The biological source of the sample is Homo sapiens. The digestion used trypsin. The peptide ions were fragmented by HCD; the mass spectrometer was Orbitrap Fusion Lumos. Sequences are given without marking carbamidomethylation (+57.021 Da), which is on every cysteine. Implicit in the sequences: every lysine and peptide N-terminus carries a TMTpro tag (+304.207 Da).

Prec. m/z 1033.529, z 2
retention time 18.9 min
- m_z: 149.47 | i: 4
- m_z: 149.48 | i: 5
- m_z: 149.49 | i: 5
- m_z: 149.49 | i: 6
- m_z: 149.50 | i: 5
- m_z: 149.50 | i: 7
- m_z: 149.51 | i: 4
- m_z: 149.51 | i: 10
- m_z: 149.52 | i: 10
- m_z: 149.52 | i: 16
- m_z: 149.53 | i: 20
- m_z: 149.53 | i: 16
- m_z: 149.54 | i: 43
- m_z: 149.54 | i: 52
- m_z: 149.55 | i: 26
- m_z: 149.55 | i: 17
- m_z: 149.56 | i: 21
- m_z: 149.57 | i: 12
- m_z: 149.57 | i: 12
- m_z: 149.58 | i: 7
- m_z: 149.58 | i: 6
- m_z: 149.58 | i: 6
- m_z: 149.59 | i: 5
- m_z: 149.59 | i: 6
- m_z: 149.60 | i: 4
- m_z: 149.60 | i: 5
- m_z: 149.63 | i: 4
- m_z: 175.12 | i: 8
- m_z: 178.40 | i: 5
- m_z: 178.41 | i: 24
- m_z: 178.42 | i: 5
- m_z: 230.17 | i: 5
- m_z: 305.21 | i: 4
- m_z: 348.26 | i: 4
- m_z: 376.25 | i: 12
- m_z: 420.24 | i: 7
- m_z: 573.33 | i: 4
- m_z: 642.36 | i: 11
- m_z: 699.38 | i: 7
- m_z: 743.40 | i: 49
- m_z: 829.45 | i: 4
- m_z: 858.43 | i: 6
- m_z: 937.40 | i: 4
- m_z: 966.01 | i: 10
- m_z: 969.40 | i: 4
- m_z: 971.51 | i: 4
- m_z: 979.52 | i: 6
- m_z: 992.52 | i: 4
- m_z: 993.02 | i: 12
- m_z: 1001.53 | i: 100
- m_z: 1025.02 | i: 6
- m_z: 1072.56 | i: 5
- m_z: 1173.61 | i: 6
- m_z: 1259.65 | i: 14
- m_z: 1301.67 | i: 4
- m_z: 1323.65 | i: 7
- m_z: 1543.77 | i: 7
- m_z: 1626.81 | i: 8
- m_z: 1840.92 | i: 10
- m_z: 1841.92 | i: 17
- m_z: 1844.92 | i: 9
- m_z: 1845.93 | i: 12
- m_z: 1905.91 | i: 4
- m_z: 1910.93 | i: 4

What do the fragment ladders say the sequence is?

The precursor has m/z 1033.529 and charge 2+, which gives a neutral mass of 2065.043 Da.

Stepping through the y ions from the C-terminus, beginning from water plus a proton (19.018):
y1 175.12: +156.10 = R
y ion 642.36: +467.24 = residues not identified by this step
y ion 743.40: +101.04 = T
y ion 858.43: +115.03 = D
y ion 971.51: +113.08 = L/I
y ion 1072.56: +101.05 = T
y ion 1173.61: +101.05 = T
y ion 1301.67: +128.06 = Q
y ion 1543.77: +242.10 = a mass that would fit N + Q
Between the last y ion and the whole peptide (MH+): 522.28 = a mass that would fit A + M(+15.99), or M + S, after taking off the terminal +304.21

With a proton (1.007) as the starting point, the b ladder from the N-terminus reads:
b1 376.25: +375.24 = A with the terminal +304.21
b ion 1323.65: +947.40 = residues not identified by this step

Joining the ladders at b 376.25 and y 1543.77: 147.04 = M(+15.99)

Combined: AM(+15.99){242.10}QTTLDT{467.24}R. These steps give only the mass of each gap. Mass does not tell L from I, so L stands for either.

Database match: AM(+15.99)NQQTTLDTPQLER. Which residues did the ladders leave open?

NQ accounts for the 242.10 gap (calc. 242.102).
PQLE accounts for the 467.24 gap (calc. 467.238).
Calculated mass 2065.043 Da; observed 2065.043 Da.

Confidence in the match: high, 99%
Fragment ions: 1001.53 (p-CH4SO++), 743.40 (y6), 1259.65 (b9-CH4SO), 376.25 (b1), 642.36 (y5), 175.12 (y1), 1626.81 (y14-CH4SO), 1323.65 (b9), 1543.77 (y13), 1025.02 (p-NH3++), 1173.61 (y10), 858.43 (y7), 1072.56 (y9), 1301.67 (y11), 829.45 (b5-CH4SO), 305.21 (intact tag), 348.26 (a1), 971.51 (y8), 573.33 (b3-CH4SO)